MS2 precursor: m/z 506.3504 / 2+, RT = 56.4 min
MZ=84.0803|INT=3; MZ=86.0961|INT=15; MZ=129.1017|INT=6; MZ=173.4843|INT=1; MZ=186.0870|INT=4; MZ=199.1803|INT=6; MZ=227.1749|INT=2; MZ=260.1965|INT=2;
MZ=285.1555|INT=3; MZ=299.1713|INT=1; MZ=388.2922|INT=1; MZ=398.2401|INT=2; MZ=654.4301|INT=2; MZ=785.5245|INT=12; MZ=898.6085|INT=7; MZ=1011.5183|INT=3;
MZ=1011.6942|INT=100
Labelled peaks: immonium K-NH3 = 84.0803, immonium L/I = 86.0961, a2 = 199.1803, b2 = 227.1749, y2 = 260.1965, int(GQV) = 285.1555, int(LGQ) = 299.1713, y3 = 388.2922, int(LGQV) = 398.2401, y7 = 785.5245, y8 = 898.6085, p = 1011.6942
Sequence: ILGQVIKKL
Probability correct: 0.60
Also possible: ILILGNKKL, probability 0.35; LILVGKQKL, probability 0.05
The fragments do not clearly separate these candidates.

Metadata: The sample is from Homo sapiens. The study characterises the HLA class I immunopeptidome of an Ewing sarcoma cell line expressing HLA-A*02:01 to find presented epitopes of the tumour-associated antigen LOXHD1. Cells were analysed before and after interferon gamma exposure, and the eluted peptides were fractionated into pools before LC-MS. Sample details: run type: fraction series; strain: SK-N-MC expressing HLA-A*02:01; material: cells; health: Ewing sarcoma; treatment: untreated; extract: HLA class I peptides (bb7.2 immunoprecipitation); fraction: 3. Enzyme: none (no digestion step). Instrument of acquisition: Orbitrap Fusion.